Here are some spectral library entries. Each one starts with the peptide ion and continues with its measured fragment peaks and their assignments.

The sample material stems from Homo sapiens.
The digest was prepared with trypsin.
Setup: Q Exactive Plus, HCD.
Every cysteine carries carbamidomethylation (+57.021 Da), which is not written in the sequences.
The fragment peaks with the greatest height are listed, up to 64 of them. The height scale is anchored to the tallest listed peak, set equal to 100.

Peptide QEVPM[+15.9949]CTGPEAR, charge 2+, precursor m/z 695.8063
-----
101.071 9 a1
102.055 6 immonium E
110.071 15
116.071 7
129.065 8
129.102 43
130.086 15
136.075 12
143.081 7
147.112 23
153.102 5
171.076 11
175.119 23 y1
181.097 8
185.165 6
189.087 11
201.123 6
212.103 14
213.087 8
215.139 5
225.123 5
230.077 5
230.113 25 a2
240.098 38 b2-H2O
241.080 16 b2-NH3
245.095 19 int PM[+15.9949]
246.156 21 y2
258.108 55 b2
268.139 6
270.144 18
270.180 7
272.171 10
319.171 11
339.166 30 b3-H2O
340.152 9 b3-NH3
357.176 26 b3
437.200 7 b4-NH3
485.726 22 y9-CH4SO²⁺
510.265 8
517.723 54 y9²⁺
529.271 15 y5
567.288 21
583.321 5
610.328 5
611.317 15
630.322 16 y6
631.282 36
632.296 16
654.801 14
686.365 5
686.802 9 precursor-H2O²⁺
779.385 6
790.351 31 y7
866.420 8
873.384 9 y8-CH4SO
937.379 7 y8
970.439 100 y9-CH4SO
972.434 9
994.472 7
1034.440 50 y9
1069.498 12
1071.555 7
1141.511 6
1148.549 7
-----
Estimated confidence: secure

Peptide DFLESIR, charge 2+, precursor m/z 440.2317
-----
102.055 3 immonium E
110.071 3
114.091 4
120.081 25 immonium F
129.102 4
130.065 4
130.086 3
136.075 4
143.118 2
145.061 2
147.113 5
158.092 4 y1-NH3
172.074 3
173.055 1
173.128 2 int SI-CO
175.086 10
175.119 24 y1
181.060 3
186.090 1
190.085 3
201.123 4 int SI
215.138 4 int LE-CO
217.078 4
217.099 6
228.133 1
233.164 4
235.107 100 a2
240.133 4
243.132 4 int LE
245.091 3 b2-H2O
251.046 3
260.195 3
262.117 1
263.102 20 b2
271.174 5 y2-NH3
288.202 7 y2
312.153 2
328.128 2
330.168 3
355.163 1
358.211 3 y3-NH3
375.235 25 y3
375.282 1
399.795 1
401.285 6
405.198 1
421.832 1
423.211 2
486.265 7 y4-H2O
487.255 3 y4-NH3
498.303 2
504.276 48 y4
515.328 16
520.349 1
526.299 2
582.323 1
599.349 2 y5-H2O
600.340 2 y5-NH3
617.256 1
617.360 72 y5
628.413 3
634.392 2
685.433 2
774.415 2
-----
Estimated confidence: secure

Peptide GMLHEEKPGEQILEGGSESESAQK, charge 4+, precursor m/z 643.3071
-----
101.071 11 immonium Q
102.055 50 immonium E
110.072 15 immonium H
127.050 10
129.102 24 y1-H2O
130.050 9
130.086 12 y1-NH3
147.113 22 y1
159.076 8 int SA
171.076 9
175.119 7
184.072 6
189.069 9 b2
189.087 15 int SE-CO
199.071 22 int SE-H2O
215.139 7 int LE-CO
217.082 22 int SE
240.134 7
243.133 11 int LE
257.160 10 y2-H2O
258.144 18 y2-NH3
260.196 9
275.171 13 y2
284.124 16 int PGE
287.135 6 int SAQ
346.208 16 y3
411.217 8 a4
412.180 17 int PGEQ
424.193 8 y8-H2O²⁺
433.241 49 y4
439.212 16 b4
472.279 9
473.279 27
497.276 10
524.756 6
525.264 12 int PGEQI
544.275 10 y5-H2O
562.283 27 y5
563.279 13
568.253 13 b5
610.276 15 b11-NH3²⁺
618.787 37 b11²⁺
631.303 7 y6-H2O
632.292 6 y6-NH3
648.298 8
649.314 100 y6
661.332 22
666.324 9 b12-H2O²⁺
666.822 12 b12-NH3²⁺
675.329 54 b12²⁺
697.297 21 b6
714.319 7
717.871 10
731.871 23 b13²⁺
760.348 13 y7-H2O
777.337 6
778.355 24 y7
796.392 13 b14²⁺
825.394 15 b7
853.417 7 b16²⁺
865.389 9 y8
961.426 8 y10-H2O
979.434 11 y10
1108.486 8
-----
Estimated confidence: secure

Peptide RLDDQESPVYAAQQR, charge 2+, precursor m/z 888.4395
-----
101.071 5 immonium Q
112.087 5 immonium R-NH3
129.102 17
136.075 10 immonium Y
158.093 5 y1-NH3
175.119 32 y1
187.108 7
239.102 10
240.134 10
256.165 7
258.145 9
265.082 5
270.191 6 b2
286.150 9 y2-NH3
289.163 12
326.135 5
327.165 6
327.202 6
345.178 9
368.192 5 b3-NH3
385.219 39 b3
428.262 6
433.248 5
444.284 15
455.259 5
478.229 7
483.219 15 b4-NH3
496.241 9
500.246 100 b4
504.208 7
508.237 5
558.219 7
591.240 5
632.337 5
666.346 6
694.337 7
715.406 8
757.347 15 b6
831.881 5
838.861 5
840.430 14
844.381 11 b7
859.397 5
870.484 5
871.384 13
873.425 5
875.408 5
879.442 9
879.925 66 precursor-NH3²⁺
932.495 12 y8
1019.525 18 y9
1040.500 11 b9
1203.544 5
1258.600 6
1259.602 10 y11-NH3
1274.585 7
1276.626 56 y11
1345.636 8 b12
1346.618 5
1391.658 19 y12
1473.659 6
1506.657 6
1601.717 6
1619.736 6
-----
Estimated confidence: secure